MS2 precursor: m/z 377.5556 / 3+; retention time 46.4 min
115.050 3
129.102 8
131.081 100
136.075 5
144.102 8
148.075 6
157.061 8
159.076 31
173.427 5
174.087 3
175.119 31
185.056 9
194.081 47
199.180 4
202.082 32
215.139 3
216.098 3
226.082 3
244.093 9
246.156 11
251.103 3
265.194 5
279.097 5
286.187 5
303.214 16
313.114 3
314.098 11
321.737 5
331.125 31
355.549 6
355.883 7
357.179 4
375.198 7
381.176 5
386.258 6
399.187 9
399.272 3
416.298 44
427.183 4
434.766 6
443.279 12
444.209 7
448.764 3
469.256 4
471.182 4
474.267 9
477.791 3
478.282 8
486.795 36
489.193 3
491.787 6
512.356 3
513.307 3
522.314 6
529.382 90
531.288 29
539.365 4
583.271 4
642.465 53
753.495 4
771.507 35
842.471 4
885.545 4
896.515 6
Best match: SASNEIIIKR
Est. probability: 0.99
Matched intensity: 72%
Bonds covered: 9 of 9
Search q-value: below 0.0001
Measured neutral mass: 1129.645 Da
Residues the ladder does not order: none
Interpreted peaks: a2 at 131.081, b2 at 159.076, internal SN-28 at 174.087, y1 at 175.119, internal SN at 202.082, internal NE-28 at 216.098, internal NE-18 at 226.082, internal NE at 244.093, y4^2+ at 265.194, y2-17 at 286.187, y2 at 303.214, internal SNE-18 at 313.114, y5^2+ at 321.737, internal SNE at 331.125, internal NEI at 357.179, y6^2+ at 386.258, y3-17 at 399.272, y3 at 416.298, y7-17^2+ at 434.766, y7^2+ at 443.279, internal SNEI at 444.209, b5-18 at 471.182, y8-18^2+ at 477.791, y8-17^2+ at 478.282, y8^2+ at 486.795, b5 at 489.193, y4-17 at 512.356, y9-18^2+ at 513.307, y9^2+ at 522.314, y4 at 529.382, y5 at 642.465, y6-18 at 753.495, y6 at 771.507, y7 at 885.545

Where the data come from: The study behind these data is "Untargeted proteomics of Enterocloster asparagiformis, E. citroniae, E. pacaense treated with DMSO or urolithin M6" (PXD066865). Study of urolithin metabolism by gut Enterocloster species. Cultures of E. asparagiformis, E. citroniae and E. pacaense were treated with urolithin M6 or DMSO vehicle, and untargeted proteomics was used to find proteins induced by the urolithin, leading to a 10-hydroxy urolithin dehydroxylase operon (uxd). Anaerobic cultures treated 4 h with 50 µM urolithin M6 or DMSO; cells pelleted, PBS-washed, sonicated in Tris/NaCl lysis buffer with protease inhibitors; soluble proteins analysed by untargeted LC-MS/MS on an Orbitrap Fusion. Recorded for this sample: material: cell lysate; treatment: vehicle (DMSO); time: 4 h. enzyme=trypsin. Spectrometer: Orbitrap Fusion.